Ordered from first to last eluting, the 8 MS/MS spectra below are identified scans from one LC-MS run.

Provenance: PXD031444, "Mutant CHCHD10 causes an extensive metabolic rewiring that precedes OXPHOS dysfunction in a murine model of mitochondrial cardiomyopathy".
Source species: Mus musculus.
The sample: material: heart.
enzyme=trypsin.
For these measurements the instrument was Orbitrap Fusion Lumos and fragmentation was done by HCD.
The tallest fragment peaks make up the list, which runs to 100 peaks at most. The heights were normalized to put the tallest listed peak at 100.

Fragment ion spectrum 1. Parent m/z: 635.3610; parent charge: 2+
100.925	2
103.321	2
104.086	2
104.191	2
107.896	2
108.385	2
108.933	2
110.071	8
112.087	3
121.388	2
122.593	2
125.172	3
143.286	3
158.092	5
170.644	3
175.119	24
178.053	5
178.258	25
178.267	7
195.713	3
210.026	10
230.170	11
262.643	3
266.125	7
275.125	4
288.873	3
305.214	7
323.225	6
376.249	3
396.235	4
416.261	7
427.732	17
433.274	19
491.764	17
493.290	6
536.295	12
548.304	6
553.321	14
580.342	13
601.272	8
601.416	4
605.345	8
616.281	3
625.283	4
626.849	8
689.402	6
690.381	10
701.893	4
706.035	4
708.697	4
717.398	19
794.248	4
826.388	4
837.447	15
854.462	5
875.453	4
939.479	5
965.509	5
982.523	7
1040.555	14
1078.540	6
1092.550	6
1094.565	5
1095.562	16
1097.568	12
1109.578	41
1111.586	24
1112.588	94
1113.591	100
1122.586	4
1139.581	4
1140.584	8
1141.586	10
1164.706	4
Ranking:
  [+304.2071]-QFHHQLR (prob. 99%)
Backbone bonds with an ion: 6 of 6
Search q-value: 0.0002
Labelled peaks: 110.071 [immonium H], 112.087 [immonium R-NH3], 158.092 [y1-NH3], 175.119 [y1], 305.214 [intact tag], 416.261 [y3], 427.732 [b4²⁺], 433.274 [b1], 491.764 [b5²⁺], 536.295 [y4-NH3], 548.304 [b6²⁺], 553.321 [y4], 580.342 [b2], 626.849 [prec-NH3²⁺], 689.402 [a3], 690.381 [y5], 717.398 [b3], 837.447 [y6], 854.462 [b4], 982.523 [b5]

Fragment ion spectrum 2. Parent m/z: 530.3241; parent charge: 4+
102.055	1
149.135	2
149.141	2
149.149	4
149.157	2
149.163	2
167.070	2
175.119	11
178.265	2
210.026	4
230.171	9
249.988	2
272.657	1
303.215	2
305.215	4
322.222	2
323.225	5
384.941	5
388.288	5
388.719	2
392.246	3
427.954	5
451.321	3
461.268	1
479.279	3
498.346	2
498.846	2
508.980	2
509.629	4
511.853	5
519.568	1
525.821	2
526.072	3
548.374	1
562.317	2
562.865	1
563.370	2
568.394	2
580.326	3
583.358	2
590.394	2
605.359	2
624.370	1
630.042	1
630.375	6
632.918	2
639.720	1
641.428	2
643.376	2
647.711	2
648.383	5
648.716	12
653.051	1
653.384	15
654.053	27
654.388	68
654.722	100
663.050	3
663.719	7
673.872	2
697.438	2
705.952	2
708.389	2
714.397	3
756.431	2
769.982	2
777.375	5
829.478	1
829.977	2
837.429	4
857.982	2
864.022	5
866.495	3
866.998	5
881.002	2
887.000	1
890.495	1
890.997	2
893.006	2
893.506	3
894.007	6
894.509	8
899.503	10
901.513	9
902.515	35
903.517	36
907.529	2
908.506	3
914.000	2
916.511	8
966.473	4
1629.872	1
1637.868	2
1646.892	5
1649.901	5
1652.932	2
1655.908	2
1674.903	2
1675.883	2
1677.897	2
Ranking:
  [+304.2071]-SSTQEEIK[+304.2071]K[+304.2071]R (prob. 90%)
Backbone bonds with an ion: 8 of 9
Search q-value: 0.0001
Labelled peaks: 102.055 [immonium E], 175.119 [y1], 305.215 [intact tag], 384.941 [y4³⁺], 392.246 [b1], 427.954 [y5³⁺], 461.268 [b2-H2O], 479.279 [b2], 511.853 [y3-NH3²⁺], 525.821 [prec-H2O⁴⁺], 526.072 [prec-NH3⁴⁺], 562.317 [b3-H2O], 568.394 [y4-NH3²⁺], 580.326 [b3], 590.394 [y2-NH3], 632.918 [y5-NH3²⁺], 641.428 [y5²⁺], 648.716 [b9³⁺], 697.438 [y6-NH3²⁺], 705.952 [y6²⁺], 708.389 [b4], 756.431 [b8²⁺], 769.982 [y7²⁺], 837.429 [b5], 864.022 [y9²⁺], 966.473 [b6]

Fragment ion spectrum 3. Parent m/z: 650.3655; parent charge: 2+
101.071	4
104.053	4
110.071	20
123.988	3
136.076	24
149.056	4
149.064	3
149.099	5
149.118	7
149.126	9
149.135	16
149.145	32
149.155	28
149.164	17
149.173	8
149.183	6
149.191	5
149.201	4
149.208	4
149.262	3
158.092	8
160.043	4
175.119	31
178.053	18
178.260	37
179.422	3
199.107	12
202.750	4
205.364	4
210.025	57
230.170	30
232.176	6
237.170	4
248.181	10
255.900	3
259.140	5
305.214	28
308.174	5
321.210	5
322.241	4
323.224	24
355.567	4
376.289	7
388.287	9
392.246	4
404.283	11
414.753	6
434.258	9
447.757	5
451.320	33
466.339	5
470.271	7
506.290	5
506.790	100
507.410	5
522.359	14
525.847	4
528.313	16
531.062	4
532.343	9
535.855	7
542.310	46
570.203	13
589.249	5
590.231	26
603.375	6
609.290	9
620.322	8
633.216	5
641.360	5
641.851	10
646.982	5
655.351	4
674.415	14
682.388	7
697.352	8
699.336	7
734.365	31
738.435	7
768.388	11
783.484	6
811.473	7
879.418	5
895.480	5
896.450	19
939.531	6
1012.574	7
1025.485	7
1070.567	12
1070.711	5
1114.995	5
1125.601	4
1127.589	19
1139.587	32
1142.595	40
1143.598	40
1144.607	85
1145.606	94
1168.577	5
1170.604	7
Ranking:
  [+304.2071]-VQAAHQWR (prob. 90%)
Backbone bonds with an ion: 7 of 7
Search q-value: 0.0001
Labelled peaks: 101.071 [immonium Q], 110.071 [immonium H], 158.092 [y1-NH3], 175.119 [y1], 305.214 [intact tag], 376.289 [a1], 404.283 [b1], 470.271 [b6²⁺], 532.343 [b2], 603.375 [b3], 609.290 [y4-NH3], 641.360 [prec-H2O²⁺], 641.851 [prec-NH3²⁺], 674.415 [b4], 697.352 [y5], 768.388 [y6], 783.484 [a5], 811.473 [b5], 879.418 [y7-NH3], 896.450 [y7], 939.531 [b6], 1125.601 [b7]

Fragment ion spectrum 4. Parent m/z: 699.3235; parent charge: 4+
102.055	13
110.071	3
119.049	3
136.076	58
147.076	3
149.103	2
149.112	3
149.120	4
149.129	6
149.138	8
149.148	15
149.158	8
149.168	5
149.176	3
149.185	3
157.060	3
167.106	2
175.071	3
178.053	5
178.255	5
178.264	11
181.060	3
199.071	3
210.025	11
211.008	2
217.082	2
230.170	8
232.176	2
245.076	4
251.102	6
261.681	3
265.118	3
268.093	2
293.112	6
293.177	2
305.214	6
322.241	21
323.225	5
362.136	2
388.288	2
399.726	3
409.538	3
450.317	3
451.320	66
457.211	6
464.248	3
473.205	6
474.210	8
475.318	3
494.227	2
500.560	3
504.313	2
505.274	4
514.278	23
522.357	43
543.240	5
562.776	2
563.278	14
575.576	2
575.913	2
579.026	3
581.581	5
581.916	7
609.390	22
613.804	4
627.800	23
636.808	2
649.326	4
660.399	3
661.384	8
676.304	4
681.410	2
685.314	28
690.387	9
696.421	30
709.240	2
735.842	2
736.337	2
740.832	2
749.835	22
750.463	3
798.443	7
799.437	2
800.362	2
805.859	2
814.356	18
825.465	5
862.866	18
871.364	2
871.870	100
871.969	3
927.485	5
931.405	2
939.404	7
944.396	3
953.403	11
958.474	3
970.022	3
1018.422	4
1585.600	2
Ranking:
  [+304.2071]-GLGEHEM[+15.9949]DEDEEDYESSAK[+304.2071] (prob. 90%)
Backbone bonds with an ion: 9 of 18
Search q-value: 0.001
Labelled peaks: 102.055 [immonium E], 110.071 [immonium H], 136.076 [immonium Y], 261.681 [y2²⁺], 305.214 [intact tag], 399.726 [b5²⁺], 451.320 [y1], 464.248 [b6²⁺], 475.318 [b2], 522.357 [y2], 609.390 [y3], 661.384 [b4], 696.421 [y4], 798.443 [b5], 825.465 [y5], 927.485 [b6]

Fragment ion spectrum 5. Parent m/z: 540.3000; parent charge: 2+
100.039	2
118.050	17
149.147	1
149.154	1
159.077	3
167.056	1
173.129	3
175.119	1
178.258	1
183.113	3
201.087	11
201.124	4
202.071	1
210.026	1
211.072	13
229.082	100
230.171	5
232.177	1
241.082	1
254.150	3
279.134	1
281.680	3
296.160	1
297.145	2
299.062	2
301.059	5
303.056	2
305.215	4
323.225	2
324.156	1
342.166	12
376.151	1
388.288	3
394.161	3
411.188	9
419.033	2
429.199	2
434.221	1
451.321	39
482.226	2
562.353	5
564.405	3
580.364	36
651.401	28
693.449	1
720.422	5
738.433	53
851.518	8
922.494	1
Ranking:
  [+42.0106]-ADSAELK[+304.2071] (prob. 95%)
Backbone bonds with an ion: 4 of 6
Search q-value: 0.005
Labelled peaks: 159.077 [int(SA)], 201.087 [a2], 211.072 [b2-H2O], 229.082 [b2], 305.215 [intact tag], 451.321 [y1], 564.405 [y2], 693.449 [y3], 851.518 [y5]

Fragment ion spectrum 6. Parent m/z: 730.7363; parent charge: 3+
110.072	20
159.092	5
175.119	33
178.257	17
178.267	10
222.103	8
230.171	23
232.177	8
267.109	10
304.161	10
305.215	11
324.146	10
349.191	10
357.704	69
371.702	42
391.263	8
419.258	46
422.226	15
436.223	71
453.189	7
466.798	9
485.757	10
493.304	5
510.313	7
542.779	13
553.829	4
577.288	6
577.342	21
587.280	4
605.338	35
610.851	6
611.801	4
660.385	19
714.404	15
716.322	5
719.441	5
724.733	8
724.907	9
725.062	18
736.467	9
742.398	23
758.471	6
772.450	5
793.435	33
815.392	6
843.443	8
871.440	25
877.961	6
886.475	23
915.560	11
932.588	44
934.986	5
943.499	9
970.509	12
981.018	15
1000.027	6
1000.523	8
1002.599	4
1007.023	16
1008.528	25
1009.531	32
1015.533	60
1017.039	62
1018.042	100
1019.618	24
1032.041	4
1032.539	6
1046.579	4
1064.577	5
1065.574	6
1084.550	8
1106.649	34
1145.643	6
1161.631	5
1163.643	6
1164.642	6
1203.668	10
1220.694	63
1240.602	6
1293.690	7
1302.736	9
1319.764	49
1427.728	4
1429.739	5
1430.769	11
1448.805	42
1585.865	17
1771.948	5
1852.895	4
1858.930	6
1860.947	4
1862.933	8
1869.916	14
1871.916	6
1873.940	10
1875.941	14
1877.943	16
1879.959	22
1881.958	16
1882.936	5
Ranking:
  [+304.2071]-NWHEVNSSPVK[+304.2071]ER (prob. 99%)
Backbone bonds with an ion: 11 of 12
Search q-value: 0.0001
Labelled peaks: 110.072 [immonium H], 159.092 [immonium W], 175.119 [y1], 267.109 [int(HE)], 304.161 [y2], 305.215 [intact tag], 324.146 [int(WH)], 371.702 [b3²⁺], 391.263 [a1], 419.258 [b1], 436.223 [b4²⁺], 453.189 [int(WHE)], 466.798 [y5²⁺], 485.757 [b5²⁺], 510.313 [y6²⁺], 542.779 [b6²⁺], 553.829 [y7²⁺], 577.288 [b7-H2O²⁺], 577.342 [a2], 605.338 [b2], 610.851 [y8²⁺], 660.385 [y9²⁺], 714.404 [a3], 719.441 [y3-NH3], 724.733 [prec-H2O³⁺], 724.907 [y10²⁺], 725.062 [prec-NH3³⁺], 736.467 [y3], 742.398 [b3], 758.471 [int(PVK[+304.2071]E)], 793.435 [y11²⁺], 843.443 [a4], 871.440 [b4], 877.961 [y12-NH3²⁺], 886.475 [y12²⁺], 915.560 [y5-NH3], 932.588 [y5], 970.509 [b5], 1000.027 [b12-NH3²⁺], 1000.523 [b12-NH3²⁺ iso1], 1002.599 [y6-NH3], 1019.618 [y6], 1084.550 [b6], 1106.649 [y7], 1203.668 [y8-NH3], 1220.694 [y8], 1240.602 [b8-H2O], 1302.736 [y9-NH3], 1319.764 [y9], 1448.805 [y10], 1585.865 [y11], 1771.948 [y12]

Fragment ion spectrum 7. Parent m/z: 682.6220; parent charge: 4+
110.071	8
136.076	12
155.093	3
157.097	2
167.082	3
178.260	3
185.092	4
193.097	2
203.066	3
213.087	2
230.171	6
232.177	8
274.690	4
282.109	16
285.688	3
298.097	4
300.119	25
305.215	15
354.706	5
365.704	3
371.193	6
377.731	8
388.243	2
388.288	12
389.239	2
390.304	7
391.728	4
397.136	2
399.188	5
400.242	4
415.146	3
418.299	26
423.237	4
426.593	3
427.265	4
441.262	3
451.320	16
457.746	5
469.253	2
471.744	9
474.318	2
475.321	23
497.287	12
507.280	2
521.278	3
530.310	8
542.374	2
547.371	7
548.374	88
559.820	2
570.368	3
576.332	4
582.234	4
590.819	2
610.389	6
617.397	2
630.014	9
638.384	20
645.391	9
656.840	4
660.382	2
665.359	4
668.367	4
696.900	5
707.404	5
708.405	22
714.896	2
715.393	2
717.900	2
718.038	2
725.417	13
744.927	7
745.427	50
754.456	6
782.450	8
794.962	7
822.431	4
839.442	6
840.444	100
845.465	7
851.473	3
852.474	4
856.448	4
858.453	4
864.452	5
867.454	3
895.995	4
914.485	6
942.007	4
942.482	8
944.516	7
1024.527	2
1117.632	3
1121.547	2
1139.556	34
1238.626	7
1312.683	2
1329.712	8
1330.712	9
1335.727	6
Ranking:
  [+304.2071]-IGYSDPSDVPDK[+304.2071]HC[+57.0215]PK[+304.2071] (prob. 99%)
Backbone bonds with an ion: 15 of 15
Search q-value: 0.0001
Labelled peaks: 110.071 [immonium H], 136.076 [immonium Y], 157.097 [int(PS-CO)], 167.082 [int(PS-H2O)], 185.092 [int(PS)], 203.066 [int(SD)], 213.087 [int(DP)], 274.690 [y2²⁺], 282.109 [int(SDP-H2O)], 298.097 [int(HC[+57.0215])], 300.119 [int(SDP)], 305.215 [intact tag], 354.706 [y3²⁺], 390.304 [a1], 399.188 [int(PSDV)], 415.146 [int(DPSD)], 418.299 [b1], 423.237 [y4²⁺], 426.593 [y5³⁺], 451.320 [y1], 475.321 [b2], 497.287 [y7³⁺], 530.310 [y8³⁺], 542.374 [int(K[+304.2071]H-CO)], 548.374 [y2], 570.368 [int(K[+304.2071]H)], 610.389 [a3], 630.014 [y11³⁺], 638.384 [b3], 645.391 [int(PDK[+304.2071])], 696.900 [y6²⁺], 707.404 [b4-H2O], 708.405 [y3], 725.417 [b4], 745.427 [y7²⁺], 782.450 [int(PDK[+304.2071]H)], 794.962 [y8²⁺], 822.431 [b5-H2O], 840.444 [b5], 845.465 [y4], 852.474 [y9²⁺], 895.995 [y10²⁺], 942.007 [b12²⁺], 942.482 [int(PDK[+304.2071]HC[+57.0215])], 944.516 [y11²⁺], 1024.527 [b7], 1121.547 [b8-H2O], 1139.556 [b8], 1238.626 [b9]

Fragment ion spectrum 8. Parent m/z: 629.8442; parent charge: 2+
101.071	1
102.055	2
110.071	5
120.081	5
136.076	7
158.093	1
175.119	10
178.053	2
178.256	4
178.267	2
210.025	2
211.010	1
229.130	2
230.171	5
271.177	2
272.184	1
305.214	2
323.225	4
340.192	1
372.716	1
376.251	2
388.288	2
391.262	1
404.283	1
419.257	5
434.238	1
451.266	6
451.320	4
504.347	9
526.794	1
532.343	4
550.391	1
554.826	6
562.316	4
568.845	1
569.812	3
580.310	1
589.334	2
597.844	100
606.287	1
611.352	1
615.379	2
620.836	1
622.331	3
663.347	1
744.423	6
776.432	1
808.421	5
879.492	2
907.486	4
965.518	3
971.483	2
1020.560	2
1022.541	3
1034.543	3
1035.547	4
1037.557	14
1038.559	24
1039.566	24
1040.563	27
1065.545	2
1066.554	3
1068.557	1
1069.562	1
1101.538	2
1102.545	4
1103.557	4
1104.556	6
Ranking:
  [+304.2071]-NIM[+15.9949]EYLR (prob. 99%)
Backbone bonds with an ion: 6 of 6
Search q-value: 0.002
Labelled peaks: 102.055 [immonium E], 136.076 [immonium Y], 158.093 [y1-NH3], 175.119 [y1], 271.177 [y2-NH3], 305.214 [intact tag], 391.262 [a1], 419.257 [b1], 434.238 [y3-NH3], 451.266 [y3], 504.347 [a2], 532.343 [b2], 580.310 [y4], 597.844 [prec-CH4SO²⁺], 615.379 [b3-CH4SO], 620.836 [prec-H2O²⁺], 663.347 [y5-CH4SO], 744.423 [b4-CH4SO], 776.432 [y6-CH4SO], 808.421 [b4], 907.486 [b5-CH4SO], 971.483 [b5], 1066.554 [b6-H2O]